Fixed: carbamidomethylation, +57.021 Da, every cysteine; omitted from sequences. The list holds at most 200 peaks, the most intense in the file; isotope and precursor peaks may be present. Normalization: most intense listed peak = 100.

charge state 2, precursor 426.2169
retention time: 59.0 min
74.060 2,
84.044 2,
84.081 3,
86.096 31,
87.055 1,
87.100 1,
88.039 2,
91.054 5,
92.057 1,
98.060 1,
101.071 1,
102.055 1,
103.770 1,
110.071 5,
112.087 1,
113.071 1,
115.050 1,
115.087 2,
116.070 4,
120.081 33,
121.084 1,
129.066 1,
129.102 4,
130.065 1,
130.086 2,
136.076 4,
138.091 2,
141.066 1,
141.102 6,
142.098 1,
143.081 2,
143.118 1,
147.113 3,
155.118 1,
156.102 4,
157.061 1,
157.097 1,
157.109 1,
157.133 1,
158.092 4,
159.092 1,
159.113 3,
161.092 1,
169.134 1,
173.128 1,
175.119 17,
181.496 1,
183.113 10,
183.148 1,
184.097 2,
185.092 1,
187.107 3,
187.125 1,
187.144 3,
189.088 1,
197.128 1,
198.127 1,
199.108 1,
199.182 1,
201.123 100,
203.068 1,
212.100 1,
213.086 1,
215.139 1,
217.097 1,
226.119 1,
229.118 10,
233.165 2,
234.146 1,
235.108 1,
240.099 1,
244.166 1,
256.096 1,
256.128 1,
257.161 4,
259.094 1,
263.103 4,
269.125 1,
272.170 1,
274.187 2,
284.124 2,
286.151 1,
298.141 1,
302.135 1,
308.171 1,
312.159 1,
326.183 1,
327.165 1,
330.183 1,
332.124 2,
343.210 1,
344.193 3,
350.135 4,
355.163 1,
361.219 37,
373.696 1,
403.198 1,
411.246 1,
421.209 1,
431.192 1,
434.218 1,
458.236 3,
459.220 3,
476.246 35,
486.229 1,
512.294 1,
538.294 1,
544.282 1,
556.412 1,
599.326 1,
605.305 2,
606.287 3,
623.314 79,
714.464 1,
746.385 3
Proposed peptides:
1) DLFDSVR, 99%
PTMs: none
Formula: C37H58N10O13
Precursor error: +0.9 ppm
Matched intensity: 76%
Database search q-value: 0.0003
Neutral mass: 850.419 Da
Stretches of unproven order: D1-L2
Peak labels:
  175.119 y1
  274.187 y2
  361.219 y3
  476.246 y4
  623.314 y5
  312.159 y5^2
  229.118 b2
  157.109 y1-18
  158.092 y1-17
  257.161 y2-17
  343.210 y3-18
  344.193 y3-17
  458.236 y4-18
  459.220 y4-17
  605.305 y5-18
  606.287 y5-17
  88.039 a1
  201.123 a2
  159.113 int SV-28
  187.107 int SV
  203.068 int DS
  235.108 int FD-28
  263.103 int FD
  284.124 int DSV-18
  302.135 int DSV
  332.124 int FDS-18
  350.135 int FDS
  86.096 imm. L/I
  112.087 imm. R-17
  120.081 imm. F
  87.100 imm. L/I isotope
  121.084 imm. F isotope

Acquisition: Species of origin: Toxoplasma gondii ME49. Recorded for this sample: strain: ME49; extract: in-gel tryptic digest. Digestion of the proteins employed trypsin. Acquisition was done on Orbitrap Eclipse.